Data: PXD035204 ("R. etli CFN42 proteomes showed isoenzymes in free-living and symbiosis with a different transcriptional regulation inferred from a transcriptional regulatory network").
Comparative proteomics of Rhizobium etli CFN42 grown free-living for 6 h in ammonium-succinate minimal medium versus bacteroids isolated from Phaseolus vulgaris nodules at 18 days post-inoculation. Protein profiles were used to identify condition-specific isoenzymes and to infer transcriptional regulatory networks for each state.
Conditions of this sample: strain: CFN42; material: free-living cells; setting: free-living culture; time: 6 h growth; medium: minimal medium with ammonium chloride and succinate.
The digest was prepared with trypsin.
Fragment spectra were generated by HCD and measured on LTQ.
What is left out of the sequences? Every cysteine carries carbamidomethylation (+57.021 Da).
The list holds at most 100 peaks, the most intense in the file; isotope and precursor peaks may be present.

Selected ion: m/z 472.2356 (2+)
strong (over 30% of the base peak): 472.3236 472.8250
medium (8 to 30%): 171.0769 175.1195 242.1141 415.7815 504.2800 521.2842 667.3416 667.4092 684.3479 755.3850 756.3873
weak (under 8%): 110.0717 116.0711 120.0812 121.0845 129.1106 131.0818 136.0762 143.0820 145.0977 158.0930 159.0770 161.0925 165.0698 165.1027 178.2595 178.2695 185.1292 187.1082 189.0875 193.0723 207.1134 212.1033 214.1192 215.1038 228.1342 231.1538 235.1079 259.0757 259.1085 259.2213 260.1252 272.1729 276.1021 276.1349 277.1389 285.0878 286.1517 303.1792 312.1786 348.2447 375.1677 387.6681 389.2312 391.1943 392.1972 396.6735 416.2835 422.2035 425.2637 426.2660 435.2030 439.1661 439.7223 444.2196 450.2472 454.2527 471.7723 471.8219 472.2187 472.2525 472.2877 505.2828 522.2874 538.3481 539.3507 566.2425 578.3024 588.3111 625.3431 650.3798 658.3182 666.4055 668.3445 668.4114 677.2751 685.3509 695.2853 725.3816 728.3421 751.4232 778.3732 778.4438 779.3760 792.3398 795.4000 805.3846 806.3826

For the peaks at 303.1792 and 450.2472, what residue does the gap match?
Measured gap 147.0680 versus residue mass 147.0684: a match to phenylalanine (F).

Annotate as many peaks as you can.
  175.1195 y1
  303.1792 y2
  450.2472 y3
  521.2842 y4
  684.3479 y5
  755.3850 y6
  189.0875 b2
  260.1252 b3
  158.0930 y1-NH3
  286.1517 y2-NH3
  171.0769 b2-H2O
  242.1141 b3-H2O
  161.0925 a2
  207.1134 int. AY-CO
  235.1079 int. AY
  276.1349 int. FQ
  120.0812 imm(F)
  136.0762 imm(Y)
  121.0845 imm(F) M+1
  522.2874 y4 M+1
  685.3509 y5 M+1
  756.3873 y6 M+1

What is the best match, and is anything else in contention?
#1 STAYAFQR: 99%
Likely co-fragmented peptide: M(+15.99)QYLTDR/2 at m/z 471.72, with b2 276.1021, y3 391.1943, b3 439.1661, y4 504.2800, y5 667.3416, y6 795.4000